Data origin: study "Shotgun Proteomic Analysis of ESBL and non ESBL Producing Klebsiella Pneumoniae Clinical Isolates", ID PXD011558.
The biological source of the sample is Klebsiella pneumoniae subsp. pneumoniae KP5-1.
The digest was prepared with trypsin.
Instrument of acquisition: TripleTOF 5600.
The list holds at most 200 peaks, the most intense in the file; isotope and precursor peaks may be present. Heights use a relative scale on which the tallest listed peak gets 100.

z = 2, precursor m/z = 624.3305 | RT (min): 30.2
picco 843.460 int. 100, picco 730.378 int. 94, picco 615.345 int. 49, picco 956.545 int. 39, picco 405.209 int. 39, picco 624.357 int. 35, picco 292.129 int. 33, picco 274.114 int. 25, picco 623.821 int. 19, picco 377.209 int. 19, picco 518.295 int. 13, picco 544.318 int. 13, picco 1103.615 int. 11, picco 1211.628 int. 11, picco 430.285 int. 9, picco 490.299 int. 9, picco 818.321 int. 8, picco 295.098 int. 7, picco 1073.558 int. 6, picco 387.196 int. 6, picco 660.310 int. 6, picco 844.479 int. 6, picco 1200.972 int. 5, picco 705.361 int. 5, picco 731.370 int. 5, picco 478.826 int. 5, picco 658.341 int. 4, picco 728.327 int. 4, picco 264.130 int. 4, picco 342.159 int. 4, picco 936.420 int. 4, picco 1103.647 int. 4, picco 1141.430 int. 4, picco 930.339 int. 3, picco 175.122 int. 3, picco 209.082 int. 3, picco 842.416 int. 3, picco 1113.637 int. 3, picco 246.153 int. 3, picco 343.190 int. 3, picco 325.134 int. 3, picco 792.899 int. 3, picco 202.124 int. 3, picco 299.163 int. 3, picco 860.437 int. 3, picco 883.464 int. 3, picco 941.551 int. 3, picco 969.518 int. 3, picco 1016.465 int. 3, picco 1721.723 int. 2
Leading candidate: GSFLIDANGVVR [90%]
Formula: C55H90N16O17
Calculated mass: 1246.6670 Da
Precursor error: -16.4 ppm
Intensity explained: 70%
Protein match: Alkyl hydroperoxide reductase protein C22 (KPN_00354, A6T5D5)
Taxon: Klebsiella pneumoniae
Stretches of unproven order: G1-S2, G9-V11
Interpreted peaks: 175.122 = y1, 430.285 = y4, 544.318 = y5, 615.345 = y6, 730.378 = y7, 843.460 = y8, 956.545 = y9, 1103.615 = y10, 292.129 = b3, 405.209 = b4, 518.295 = b5, 1073.558 = b11, 274.114 = b3-H2O, 387.196 = b4-H2O, 264.130 = a3, 490.299 = a5, 731.370 = y7 M+1